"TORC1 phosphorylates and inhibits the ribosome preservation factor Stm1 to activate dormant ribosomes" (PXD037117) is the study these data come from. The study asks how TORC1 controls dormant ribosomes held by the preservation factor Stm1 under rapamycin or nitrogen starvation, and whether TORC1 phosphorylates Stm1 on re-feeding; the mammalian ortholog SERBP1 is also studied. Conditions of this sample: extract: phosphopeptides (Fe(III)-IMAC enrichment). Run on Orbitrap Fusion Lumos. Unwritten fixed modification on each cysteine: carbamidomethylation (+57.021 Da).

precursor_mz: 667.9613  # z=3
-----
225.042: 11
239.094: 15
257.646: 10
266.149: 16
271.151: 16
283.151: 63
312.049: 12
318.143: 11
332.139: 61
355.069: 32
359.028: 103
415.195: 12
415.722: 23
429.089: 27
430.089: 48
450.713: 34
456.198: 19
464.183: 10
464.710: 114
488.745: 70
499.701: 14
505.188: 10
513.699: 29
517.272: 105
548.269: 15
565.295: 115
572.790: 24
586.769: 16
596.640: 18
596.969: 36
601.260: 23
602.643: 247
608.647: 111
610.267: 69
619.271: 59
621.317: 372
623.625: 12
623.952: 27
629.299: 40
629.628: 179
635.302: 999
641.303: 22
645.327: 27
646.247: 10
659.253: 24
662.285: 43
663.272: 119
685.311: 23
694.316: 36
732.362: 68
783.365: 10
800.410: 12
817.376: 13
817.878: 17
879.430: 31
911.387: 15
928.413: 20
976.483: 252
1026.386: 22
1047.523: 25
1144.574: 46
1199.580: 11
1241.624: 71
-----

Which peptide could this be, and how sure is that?
NRS[+79.9663]RS[+79.9663]PPAPFSQPSTGR
Est. probability: 99%

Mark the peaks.
m/z 517.27: y5
m/z 645.33: y6 +Q
m/z 732.36: y7 +S
m/z 879.43: y8 +F
m/z 976.48: y9 +P
m/z 488.75: y9++
m/z 1047.52: y10 +A
m/z 1144.57: y11 +P
m/z 572.79: y11++
m/z 1241.62: y12 +P
m/z 621.32: y12++
m/z 271.15: b2 +NR
m/z 1026.39: b8
m/z 513.70: b8++
m/z 817.38: y15-H3PO4++
m/z 663.27: b5-H3PO4
m/z 332.14: b5-H3PO4++
m/z 928.41: b8-H3PO4
m/z 464.71: b8-H3PO4++
m/z 505.19: b8-NH3++
m/z 586.77: b10-H3PO4++
m/z 694.32: b12-H3PO4++
m/z 635.30: precursor-H3PO4+++
m/z 662.29: precursor-NH3+++
m/z 266.15: PPA internal
m/z 817.88: y15-H3PO4++ iso1